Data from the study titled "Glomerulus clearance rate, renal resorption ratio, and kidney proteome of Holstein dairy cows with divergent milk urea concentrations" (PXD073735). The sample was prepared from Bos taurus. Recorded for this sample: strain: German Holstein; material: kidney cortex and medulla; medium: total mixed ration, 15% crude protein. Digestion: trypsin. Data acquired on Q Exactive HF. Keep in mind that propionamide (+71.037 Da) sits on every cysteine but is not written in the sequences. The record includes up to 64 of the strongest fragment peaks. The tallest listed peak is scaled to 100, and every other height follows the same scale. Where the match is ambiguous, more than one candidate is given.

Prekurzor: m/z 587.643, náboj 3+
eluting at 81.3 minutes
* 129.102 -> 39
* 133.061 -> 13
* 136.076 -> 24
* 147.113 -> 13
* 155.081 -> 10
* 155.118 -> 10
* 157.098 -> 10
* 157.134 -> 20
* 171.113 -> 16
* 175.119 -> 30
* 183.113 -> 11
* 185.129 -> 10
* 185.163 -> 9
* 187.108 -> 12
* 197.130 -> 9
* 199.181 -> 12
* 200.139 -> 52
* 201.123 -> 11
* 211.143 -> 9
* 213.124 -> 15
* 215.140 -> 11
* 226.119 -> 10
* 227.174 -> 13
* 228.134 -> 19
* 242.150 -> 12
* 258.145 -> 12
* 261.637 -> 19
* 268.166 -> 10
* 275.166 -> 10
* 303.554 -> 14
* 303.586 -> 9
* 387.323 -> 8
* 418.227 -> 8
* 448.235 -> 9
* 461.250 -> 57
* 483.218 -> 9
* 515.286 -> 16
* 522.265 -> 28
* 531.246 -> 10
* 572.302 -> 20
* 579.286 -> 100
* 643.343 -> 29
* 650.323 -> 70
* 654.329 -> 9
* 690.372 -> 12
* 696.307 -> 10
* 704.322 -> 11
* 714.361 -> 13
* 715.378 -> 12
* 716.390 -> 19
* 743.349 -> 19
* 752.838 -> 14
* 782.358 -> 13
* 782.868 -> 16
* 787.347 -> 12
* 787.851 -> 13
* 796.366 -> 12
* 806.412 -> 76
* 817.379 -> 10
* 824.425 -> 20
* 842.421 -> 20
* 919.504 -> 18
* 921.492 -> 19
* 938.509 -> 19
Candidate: NITDELGVLGVAGPYSR 99%
PTMs: none
Calculated mass: 1759.9105 Da
Cleavages seen: 8 of 16
Protein match: Dimethylglycine dehydrogenase (DMGDH, F1MDJ6)
Observed mass: 1759.907 Da
Order taken from the database: N1-I2, T3-G7, G10-V11, P14-S16
Fragment ions: internal GV-CO (129.102); imm Y (136.076); internal GP (155.081); internal GV (157.098); internal LG (171.113); y(1)+ (175.119); internal IT-H2O (197.130); a(2)+ (200.139); internal IT (215.140); internal AGP (226.119); b(2)+ (228.134); y(4)++ (261.637); y(4)+ (522.265); y(5)+ (579.286); y(6)+ (650.323); b(7)+ (743.349); y(8)+ (806.412); b(8)+ (842.421); y(9)+ (919.504)